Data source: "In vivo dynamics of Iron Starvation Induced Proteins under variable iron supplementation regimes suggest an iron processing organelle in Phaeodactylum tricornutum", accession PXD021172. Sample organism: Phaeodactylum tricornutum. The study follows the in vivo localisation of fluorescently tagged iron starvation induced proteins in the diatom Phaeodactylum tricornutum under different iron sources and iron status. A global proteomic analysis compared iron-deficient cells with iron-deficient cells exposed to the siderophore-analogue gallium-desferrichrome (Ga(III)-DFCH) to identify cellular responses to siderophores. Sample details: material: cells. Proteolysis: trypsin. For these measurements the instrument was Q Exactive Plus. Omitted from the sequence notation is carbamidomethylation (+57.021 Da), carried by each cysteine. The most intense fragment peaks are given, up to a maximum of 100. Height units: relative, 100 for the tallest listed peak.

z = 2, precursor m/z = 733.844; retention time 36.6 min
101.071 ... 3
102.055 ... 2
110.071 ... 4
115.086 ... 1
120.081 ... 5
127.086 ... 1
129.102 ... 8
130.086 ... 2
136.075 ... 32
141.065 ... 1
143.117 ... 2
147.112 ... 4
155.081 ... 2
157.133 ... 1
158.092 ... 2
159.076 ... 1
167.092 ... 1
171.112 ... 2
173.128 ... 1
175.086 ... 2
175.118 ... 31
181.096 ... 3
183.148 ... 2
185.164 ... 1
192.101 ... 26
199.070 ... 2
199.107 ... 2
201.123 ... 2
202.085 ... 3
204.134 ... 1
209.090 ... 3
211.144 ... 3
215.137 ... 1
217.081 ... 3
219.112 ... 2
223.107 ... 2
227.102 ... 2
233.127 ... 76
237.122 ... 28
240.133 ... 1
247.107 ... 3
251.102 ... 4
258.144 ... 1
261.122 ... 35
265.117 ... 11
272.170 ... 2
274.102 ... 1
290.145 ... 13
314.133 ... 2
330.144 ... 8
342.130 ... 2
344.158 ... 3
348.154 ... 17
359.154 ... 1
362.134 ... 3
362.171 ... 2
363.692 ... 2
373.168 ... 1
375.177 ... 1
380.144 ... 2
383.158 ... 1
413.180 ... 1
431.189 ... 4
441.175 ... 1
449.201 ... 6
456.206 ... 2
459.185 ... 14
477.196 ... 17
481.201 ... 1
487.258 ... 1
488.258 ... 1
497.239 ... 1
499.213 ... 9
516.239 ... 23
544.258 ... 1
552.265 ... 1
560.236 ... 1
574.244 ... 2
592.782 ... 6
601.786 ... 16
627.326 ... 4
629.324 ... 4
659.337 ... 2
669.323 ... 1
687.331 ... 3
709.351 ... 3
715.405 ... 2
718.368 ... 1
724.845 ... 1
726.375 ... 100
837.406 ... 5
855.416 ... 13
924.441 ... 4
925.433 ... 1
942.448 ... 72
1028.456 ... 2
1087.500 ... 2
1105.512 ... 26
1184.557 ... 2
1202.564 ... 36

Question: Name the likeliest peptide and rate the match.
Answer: YTPYSEPLPEDR (99%)

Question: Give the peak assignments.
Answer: 175.118 y1+, 290.145 y2+, 516.239 y4+, 629.324 y5+, 726.375 y6+, 363.692 y6++, 855.416 y7+, 942.448 y8+, 1105.512 y9+, 1202.564 y10+, 601.786 y10++, 265.117 b2+, 362.171 b3+, 158.092 y1-NH3+, 499.213 y4-NH3+, 709.351 y6-NH3+, 837.406 y7-H2O+, 924.441 y8-H2O+, 1087.500 y9-H2O+, 544.258 y9-H2O++, 1184.557 y10-H2O+, 592.782 y10-H2O++, 247.107 b2-H2O+, 344.158 b3-H2O+, 237.122 a2+, 171.112 int(TP-CO), 181.096 int(TP-H2O), 183.148 int(PL-CO), 199.070 int(SE-H2O), 199.107 int(TP), 209.090 int(EP-H2O), 211.144 int(PL), 217.081 int(SE), 223.107 int(YS-CO), 227.102 int(EP), 233.127 int(PY-CO), 251.102 int(YS), 261.122 int(PY), 314.133 int(SEP), 330.144 int(PYS-H2O), 342.130 int(PED), 348.154 int(PYS), 362.134 int(YSE-H2O), 380.144 int(YSE), 449.201 int(TPYS), 477.196 int(PYSE), 552.265 int(PLPED), 687.331 int(PYSEPL), 102.055 Imm-E, 136.075 Imm-Y

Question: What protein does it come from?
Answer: oligopeptidase A (PHATRDRAFT_8670, B7FPG9), residues 626 to 637.

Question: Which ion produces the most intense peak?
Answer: The peak at m/z 726.375 comes from y6+, that is, the last 6 residues (PLPEDR), charge 1+.